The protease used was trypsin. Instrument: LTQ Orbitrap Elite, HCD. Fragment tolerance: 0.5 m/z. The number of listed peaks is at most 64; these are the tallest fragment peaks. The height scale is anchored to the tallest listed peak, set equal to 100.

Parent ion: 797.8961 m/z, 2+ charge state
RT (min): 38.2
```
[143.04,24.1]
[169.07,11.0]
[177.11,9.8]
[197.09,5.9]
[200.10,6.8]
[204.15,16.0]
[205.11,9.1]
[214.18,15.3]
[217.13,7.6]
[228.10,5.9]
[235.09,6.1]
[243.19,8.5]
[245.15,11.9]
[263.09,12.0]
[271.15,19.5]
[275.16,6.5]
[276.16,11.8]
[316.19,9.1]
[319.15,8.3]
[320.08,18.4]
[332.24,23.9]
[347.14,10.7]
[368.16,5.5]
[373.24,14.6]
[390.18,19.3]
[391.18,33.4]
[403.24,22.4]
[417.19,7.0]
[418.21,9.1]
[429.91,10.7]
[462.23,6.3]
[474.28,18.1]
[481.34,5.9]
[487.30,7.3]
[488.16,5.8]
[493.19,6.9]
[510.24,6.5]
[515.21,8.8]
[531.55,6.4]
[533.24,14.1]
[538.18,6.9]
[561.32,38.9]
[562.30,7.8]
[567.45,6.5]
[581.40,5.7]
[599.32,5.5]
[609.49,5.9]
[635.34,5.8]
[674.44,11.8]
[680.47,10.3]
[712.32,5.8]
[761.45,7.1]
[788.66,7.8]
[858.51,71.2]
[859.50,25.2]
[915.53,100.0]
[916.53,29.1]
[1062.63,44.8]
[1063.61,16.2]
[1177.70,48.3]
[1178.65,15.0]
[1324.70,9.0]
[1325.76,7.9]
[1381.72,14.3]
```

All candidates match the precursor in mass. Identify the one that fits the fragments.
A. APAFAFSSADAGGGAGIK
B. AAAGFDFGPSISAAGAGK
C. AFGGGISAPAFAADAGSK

Answer: B (AAAGFDFGPSISAAGAGK). b and y ions with a match: 2 for A, 22 for B and 2 for C.

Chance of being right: 0.99
What each peak is: b2+ at 143.04, b3-NH3+ at 197.09, y2+ at 204.15, b3+ at 214.18, a4+ at 243.19, b4+ at 271.15, y3+ at 275.16, y4+ at 332.24, a5+ at 390.18, y5+ at 403.24, b5+ at 418.21, y10++ at 429.91, y6+ at 474.28, b6-H2O+ at 515.21, b6+ at 533.24, y7+ at 561.32, y7+ isotope at 562.30, y8+ at 674.44, b7+ at 680.47, y9+ at 761.45, y10+ at 858.51, y10+ isotope at 859.50, y11+ at 915.53, y11+ isotope at 916.53, y12+ at 1062.63, y12+ isotope at 1063.61, y13+ at 1177.70, y13+ isotope at 1178.65, y14+ at 1324.70, y14+ isotope at 1325.76, y15+ at 1381.72